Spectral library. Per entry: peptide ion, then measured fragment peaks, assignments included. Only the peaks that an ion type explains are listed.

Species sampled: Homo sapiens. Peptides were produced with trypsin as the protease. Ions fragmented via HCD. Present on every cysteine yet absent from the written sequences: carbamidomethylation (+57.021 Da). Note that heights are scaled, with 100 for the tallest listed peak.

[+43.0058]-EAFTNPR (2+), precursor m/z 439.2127
120.081 33 F immonium
145.061 38 a1
173.056 100 b1
175.119 3 y1
244.093 45 b2
255.145 7 y2-NH3
272.173 46 y2
386.215 28 y3
391.162 4 b3
487.264 77 y4
634.333 65 y5
687.352 5 y6-H2O
705.368 77 y6
Match probability: 99%

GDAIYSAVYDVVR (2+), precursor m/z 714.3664
136.076 10 Y immonium
173.055 7 b2
175.120 10 y1
244.093 66 b3
373.257 9 y3
651.345 39 y5
750.420 17 y6
821.455 47 y7
908.485 86 y8
1071.545 100 y9
Match probability: 99%